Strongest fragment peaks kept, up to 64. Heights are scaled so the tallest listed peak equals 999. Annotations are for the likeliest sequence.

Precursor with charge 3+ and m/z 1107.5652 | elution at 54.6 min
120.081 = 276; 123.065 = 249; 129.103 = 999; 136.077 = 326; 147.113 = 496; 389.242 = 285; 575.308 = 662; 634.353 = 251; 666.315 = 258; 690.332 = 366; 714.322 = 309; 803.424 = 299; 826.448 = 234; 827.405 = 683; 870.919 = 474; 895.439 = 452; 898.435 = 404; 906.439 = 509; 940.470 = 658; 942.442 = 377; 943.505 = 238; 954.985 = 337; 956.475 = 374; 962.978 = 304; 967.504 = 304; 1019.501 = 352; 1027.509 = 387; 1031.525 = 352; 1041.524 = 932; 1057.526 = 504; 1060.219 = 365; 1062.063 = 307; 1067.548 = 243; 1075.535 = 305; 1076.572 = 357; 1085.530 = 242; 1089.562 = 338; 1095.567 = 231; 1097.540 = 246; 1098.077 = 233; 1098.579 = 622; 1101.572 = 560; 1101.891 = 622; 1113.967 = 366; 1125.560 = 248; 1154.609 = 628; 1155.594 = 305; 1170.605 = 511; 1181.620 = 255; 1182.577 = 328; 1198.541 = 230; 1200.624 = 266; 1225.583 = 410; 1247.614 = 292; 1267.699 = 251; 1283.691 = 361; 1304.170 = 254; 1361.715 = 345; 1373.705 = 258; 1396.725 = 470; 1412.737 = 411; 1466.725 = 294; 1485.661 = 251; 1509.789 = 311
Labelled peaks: y1-H2O 129.103; y1 147.113; y3 389.242; y5 575.308; y11²⁺ 634.353; y6 690.332; b7 714.322; y7 803.424; y15²⁺ 826.448; b8 827.405; b16²⁺ 870.919; b17²⁺ 906.439; y8 940.470; b9 942.442; b18²⁺ 962.978; b19²⁺ 1027.509; y9 1041.524; y19²⁺ 1062.063; b20-NH3²⁺ 1075.535; prec-H2O³⁺ 1101.572; prec-NH3³⁺ 1101.891; y10 1154.609; y21-NH3²⁺ 1181.620; b22-NH3²⁺ 1182.577; b11 1198.541; y22²⁺ 1247.614; y11 1267.699; y23²⁺ 1304.170; b25²⁺ 1373.705; y12 1396.725; b27²⁺ 1466.725; y13 1509.789
Top hit: AASSM[+15.9949]HLLDQQKDLDAALEILTHLDGELEK - near certain
Chemical formula: C142H234N38O51S; Intensity explained: 56%; Bond coverage: 17 of 29; Protein: H(2)-forming methylenetetrahydromethanopterin dehydrogenase related protein (hmdII, Q6LWJ3); Position in protein: 268-297; Taxon: Methanococcus maripaludis; Residues the ladder does not order: A1-L7, K12-D15, G26-E27, L28-E29

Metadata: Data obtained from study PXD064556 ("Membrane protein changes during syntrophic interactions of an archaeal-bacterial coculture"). The study's record names Nitratidesulfovibrio vulgaris str. Hildenborough and Methanococcus maripaludis S2. The sample: treatment: monoculture; material: whole cells; medium: CCMA medium, anaerobic, 37 °C; time: stationary phase. The peptides result from digestion with trypsin. Acquisition: HCD on Orbitrap Exploris 480.